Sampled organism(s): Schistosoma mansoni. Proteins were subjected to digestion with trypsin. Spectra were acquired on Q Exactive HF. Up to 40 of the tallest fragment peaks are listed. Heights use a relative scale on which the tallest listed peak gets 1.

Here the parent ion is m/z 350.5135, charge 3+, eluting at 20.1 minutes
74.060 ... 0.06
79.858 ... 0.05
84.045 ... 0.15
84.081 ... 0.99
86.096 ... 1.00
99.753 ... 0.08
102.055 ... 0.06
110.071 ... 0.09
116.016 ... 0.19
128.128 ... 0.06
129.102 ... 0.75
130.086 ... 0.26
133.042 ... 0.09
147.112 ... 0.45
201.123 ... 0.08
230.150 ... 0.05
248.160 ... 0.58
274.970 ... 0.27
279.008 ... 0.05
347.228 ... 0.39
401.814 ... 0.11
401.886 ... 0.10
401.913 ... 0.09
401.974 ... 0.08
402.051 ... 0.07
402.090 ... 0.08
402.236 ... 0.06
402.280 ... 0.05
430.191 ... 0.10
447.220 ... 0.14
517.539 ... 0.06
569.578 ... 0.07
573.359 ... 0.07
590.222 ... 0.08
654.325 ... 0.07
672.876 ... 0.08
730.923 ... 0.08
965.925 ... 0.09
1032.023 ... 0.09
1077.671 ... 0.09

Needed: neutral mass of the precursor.
In daltons, 1048.519, from (m/z − 1.00728) × 3.

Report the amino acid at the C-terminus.
K (lysine).

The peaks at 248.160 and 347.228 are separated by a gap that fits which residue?
Observed 99.068, residue mass 99.068, matched to valine (V).

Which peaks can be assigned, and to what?
147.112 [y1] | 74.060 [y1^2] | 248.160 [y2] | 347.228 [y3] | 430.191 [b4] | 590.222 [b5] | 129.102 [y1-H2O] | 130.086 [y1-NH3] | 230.150 [y2-H2O] | 201.123 [internal-VT] | 84.045 [immonium E-H2O] | 84.081 [immonium K-NH3] | 86.096 [immonium L/I] | 102.055 [immonium E] | 133.042 [immonium C(cam)]

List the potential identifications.
1. GKEDC(+57.02)LVTK	very high

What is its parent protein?
rRNA 2'-O-methyltransferase fibrillarin (A0A3Q0KF71), residues 108 to 116.

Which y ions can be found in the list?
y1, y2 and y3.